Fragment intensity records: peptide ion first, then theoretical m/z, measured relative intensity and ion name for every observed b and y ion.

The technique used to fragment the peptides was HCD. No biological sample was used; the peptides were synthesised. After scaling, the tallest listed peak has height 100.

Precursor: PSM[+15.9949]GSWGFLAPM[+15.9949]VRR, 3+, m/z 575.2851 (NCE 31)
175.1190	26	y1
185.0921	52	b2
289.1656	3	y4++
332.1275	9	b3
337.6920	12	y5++
373.2105	3	y6++
389.1489	4	b4
429.7525	7	y7++
476.1810	4	b5
503.2867	6	y8++
531.7975	36	y9++
624.8372	37	y10++
668.3531	25	y11++
674.3766	12	y5
696.8639	86	y12++
719.2817	5	b7
745.4138	5	y6
770.3816	52	y13++
775.3682	4	b14++
813.8976	100	y14++
866.3502	8	b8

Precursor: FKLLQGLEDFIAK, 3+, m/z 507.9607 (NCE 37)
147.1128	41	y1
218.1499	99	y2
276.1707	31	b2
331.2340	37	y3
389.2547	31	b3
478.3024	46	y4
593.3293	44	y5
687.4188	22	b6
722.3719	100	y6
892.4775	27	y8

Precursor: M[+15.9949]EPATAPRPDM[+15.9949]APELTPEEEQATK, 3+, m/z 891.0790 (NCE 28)
147.1128	6	y1
248.1605	13	y2
277.0853	68	b2
319.1976	13	y3
374.1380	5	b3
445.1751	5	b4
447.2562	14	y4
466.2220	36	y8++
576.2988	4	y5
686.3356	8	y12++
705.3414	11	y6
763.8344	4	b14++
834.3840	5	y7
870.4138	23	b8
931.4367	100	y8
1027.9886	18	y18++
1032.4844	41	y9
1063.5072	23	y19++
1114.0310	15	y20++
1145.5685	18	y10
1149.5496	8	y21++
1198.0759	93	y22++
1263.0621	6	b23++
1300.5660	6	b12
1371.6638	11	y12

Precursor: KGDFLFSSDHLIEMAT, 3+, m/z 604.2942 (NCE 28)
120.0655	42	y1
191.1026	9	y2
301.1506	3	b3
561.3031	4	b5
567.7643	28	b10++
624.3064	32	b11++
680.8484	23	b12++
708.3715	4	b6
745.3698	100	b13++
810.8900	28	b14++
846.4085	15	b15++
997.4625	5	b9
1134.5215	3	b10
1247.6055	2	b11

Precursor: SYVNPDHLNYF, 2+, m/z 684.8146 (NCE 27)
166.0863	100	y1
251.1026	91	b2
329.1496	34	y2
350.1711	27	b3
693.3355	11	y5
905.4152	71	y7
1019.4581	41	y8
1040.4796	35	b9
1118.5265	36	y9
1203.5430	23	b10

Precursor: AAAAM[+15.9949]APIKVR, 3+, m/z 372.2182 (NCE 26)
143.0815	48	b2
175.1190	11	y1
214.1186	7	b3
274.1874	4	y2
306.7132	13	y5++
342.2318	10	y6++
402.2823	7	y3
415.7495	35	y7++
432.1911	1	b5
451.2680	56	y8++
486.7866	83	y9++
515.3664	5	y4
522.3051	24	y10++
612.4191	100	y5
683.4563	56	y6
830.4917	9	y7
901.5288	1	y8

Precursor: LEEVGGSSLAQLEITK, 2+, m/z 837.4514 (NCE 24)
147.1128	4	y1
243.1339	47	b2
248.1605	15	y2
361.2445	13	y3
372.1765	68	b3
471.2449	23	b4
490.2871	15	y4
501.7951	1	y9++
528.2664	7	b5
545.3112	1	y10++
573.8219	1	y11++
585.2878	4	b6
602.3326	3	y12++
603.3712	12	y5
651.8668	10	y13++
672.3199	6	b7
716.3881	16	y14++
731.4298	13	y6
759.3519	3	b8
780.9094	4	y15++
802.4669	28	y7
872.4360	4	b9
915.5510	14	y8
943.4731	3	b10
1002.5830	23	y9
1071.5317	3	b11
1089.6150	15	y10
1146.6365	30	y11
1184.6157	4	b12
1203.6580	100	y12
1302.7263	28	y13
1313.6583	4	b13
1426.7424	3	b14
1431.7689	12	y14
1527.7900	1	b15
1560.8115	1	y15

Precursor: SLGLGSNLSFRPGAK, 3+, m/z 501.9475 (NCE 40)
147.1128	62	y1
201.1234	90	b2
258.1448	53	b3
275.1714	8	y3
372.2242	39	y4
495.2800	13	y9++
528.3253	9	y5
538.7960	12	y10++
567.3067	30	y11++
643.8462	11	b13++
652.3595	21	y13++
675.3937	28	y6
762.4257	100	y7
875.5098	32	y8
989.5527	17	y9
1133.6062	20	y11

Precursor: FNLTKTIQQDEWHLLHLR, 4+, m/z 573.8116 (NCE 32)
175.1190	36	y1
262.1186	80	b2
288.2030	17	y2
394.7481	22	y6++
425.2619	27	y3
487.7878	20	y7++
538.3460	32	y4
552.3091	28	y8++
595.3142	10	b10++
606.3321	37	y14+++
609.8226	26	y9++
640.0146	64	y15+++
651.4301	31	y5
673.8518	26	y10++
677.7094	100	y16+++
715.7236	81	y17+++
737.8811	45	y11++
788.4890	17	y6
794.4232	38	y12++
844.9470	48	y13++
908.9945	17	y14++